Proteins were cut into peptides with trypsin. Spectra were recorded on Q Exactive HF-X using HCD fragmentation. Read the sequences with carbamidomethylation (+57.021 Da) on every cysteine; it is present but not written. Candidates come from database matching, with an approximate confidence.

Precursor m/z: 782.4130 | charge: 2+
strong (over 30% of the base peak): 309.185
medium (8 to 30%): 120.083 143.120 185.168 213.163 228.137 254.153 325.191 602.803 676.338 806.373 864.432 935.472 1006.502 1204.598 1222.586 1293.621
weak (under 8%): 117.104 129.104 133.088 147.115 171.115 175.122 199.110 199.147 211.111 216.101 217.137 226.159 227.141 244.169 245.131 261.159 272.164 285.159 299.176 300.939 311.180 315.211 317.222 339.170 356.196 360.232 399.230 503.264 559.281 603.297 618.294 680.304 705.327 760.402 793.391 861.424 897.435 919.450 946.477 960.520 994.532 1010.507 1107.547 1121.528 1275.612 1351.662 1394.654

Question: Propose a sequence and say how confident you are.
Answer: VIFPTSITSDNQNK - confident, 99%

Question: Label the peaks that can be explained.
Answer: 147.115 [y1] | 261.159 [y2] | 503.264 [y4] | 618.294 [y5] | 705.327 [y6] | 806.373 [y7] | 1006.502 [y9] | 1107.547 [y10] | 1204.598 [y11] | 602.803 [y11++] | 1351.662 [y12] | 676.338 [y12++] | 213.163 [b2] | 360.232 [b3] | 129.104 [y1-H2O] | 185.168 [a2] | 399.230 [int. PTSI] | 120.083 [imm. F]

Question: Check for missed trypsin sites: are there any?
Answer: None were missed.